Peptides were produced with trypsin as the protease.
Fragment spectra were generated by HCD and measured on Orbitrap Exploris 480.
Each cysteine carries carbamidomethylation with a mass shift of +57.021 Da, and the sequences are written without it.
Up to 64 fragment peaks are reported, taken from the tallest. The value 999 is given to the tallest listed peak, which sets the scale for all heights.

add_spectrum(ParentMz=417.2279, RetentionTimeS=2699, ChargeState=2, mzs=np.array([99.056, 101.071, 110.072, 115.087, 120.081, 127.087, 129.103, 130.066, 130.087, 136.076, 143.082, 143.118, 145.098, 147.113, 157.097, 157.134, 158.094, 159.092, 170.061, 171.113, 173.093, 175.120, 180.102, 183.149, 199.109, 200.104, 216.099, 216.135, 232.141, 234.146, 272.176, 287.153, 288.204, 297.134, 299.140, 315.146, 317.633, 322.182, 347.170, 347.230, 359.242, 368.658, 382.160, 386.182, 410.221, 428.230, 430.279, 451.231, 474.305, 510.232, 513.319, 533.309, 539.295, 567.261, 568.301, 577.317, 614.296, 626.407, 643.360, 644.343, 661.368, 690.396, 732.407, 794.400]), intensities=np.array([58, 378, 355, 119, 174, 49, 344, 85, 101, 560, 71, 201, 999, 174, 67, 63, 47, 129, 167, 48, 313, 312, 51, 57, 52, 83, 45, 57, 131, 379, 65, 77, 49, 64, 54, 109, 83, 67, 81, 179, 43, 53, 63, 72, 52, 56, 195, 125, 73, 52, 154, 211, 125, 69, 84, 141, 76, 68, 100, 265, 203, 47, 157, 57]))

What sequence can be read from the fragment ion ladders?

With m/z 417.2279 and charge 2+, the precursor has a neutral mass of 832.441 Da.

Stepping through the y ions from the C-terminus, beginning from water plus a proton (19.018):
y1 147.113: +128.095 = K
y2 234.146: +87.033 = S
y3 347.230: +113.084 = L/I
y4 533.309: +186.079 = W
y5 661.368: +128.059 = Q
y6 732.407: +71.039 = A
Mass difference, last y ion to MH+: 101.04 = T

TAQWLSK matches; calculated mass 832.444 Da. These steps cannot tell L from I.

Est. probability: 90%
Annotated peaks: a_2 (145.098); y_2 (234.146); imm. Q (101.071); y_1-H2O (129.103); b_2 (173.093); y_5-NH3 (644.343); y_4 (533.309); y_5 (661.368); y_3 (347.230); y_1 (147.113); y_6 (732.407); imm. W (159.092); y_1-NH3 (130.087); y_5-H2O (643.360); internal AQW (386.182); y_5-H2O^2+ (322.182); y_2-H2O (216.135); internal QWL (428.230)
Probable co-eluting peptide: AALM(ox)AAIR, charge 2, m/z 416.74; its peaks: b_2 (143.082); y_1 (175.120); y_2 (288.204); y_3 (359.242); y_4 (430.279); y_5 (577.317); y_6 (690.396)